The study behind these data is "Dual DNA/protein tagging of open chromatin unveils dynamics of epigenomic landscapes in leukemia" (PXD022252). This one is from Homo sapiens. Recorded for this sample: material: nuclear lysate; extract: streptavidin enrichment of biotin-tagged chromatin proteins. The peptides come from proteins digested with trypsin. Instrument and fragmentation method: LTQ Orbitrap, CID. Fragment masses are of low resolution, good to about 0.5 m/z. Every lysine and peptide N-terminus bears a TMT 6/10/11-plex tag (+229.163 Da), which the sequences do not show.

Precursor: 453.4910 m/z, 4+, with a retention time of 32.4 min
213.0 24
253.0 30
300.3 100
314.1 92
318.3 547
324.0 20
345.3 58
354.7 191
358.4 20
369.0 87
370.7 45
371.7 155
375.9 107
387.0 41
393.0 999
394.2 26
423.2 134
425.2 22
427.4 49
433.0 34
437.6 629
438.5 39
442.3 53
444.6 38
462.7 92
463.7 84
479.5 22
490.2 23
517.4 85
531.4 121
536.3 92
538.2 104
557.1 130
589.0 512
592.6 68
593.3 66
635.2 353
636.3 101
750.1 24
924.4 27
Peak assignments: {"y5++": 318.3, "b7+++": 354.7, "b4++": 370.7, "y6++": 375.9, "b8+++": 393.0, "y3": 423.2, "b5++": 427.4, "b6++": 462.7, "b2": 490.2, "b7++": 531.4, "y9++": 536.3, "y4": 538.2, "b8++": 589.0, "y5": 635.2, "y5 M+1": 636.3, "y6": 750.1, "b6": 924.4}
Potential peptides:
* M[Oxidation]IHLLAHDPDFTR [high, 99%]
Modifications: oxidation on M1; Formula: C78[13C]4H128N21[15N]O22S; Calculated monoisotopic mass: 1809.9399 Da; Precursor error: -2.7 ppm; Matched intensity: 65%; Bond coverage: 8 of 12; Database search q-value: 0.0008; Organism: Homo sapiens; Peptide ends: one end was not made by the enzyme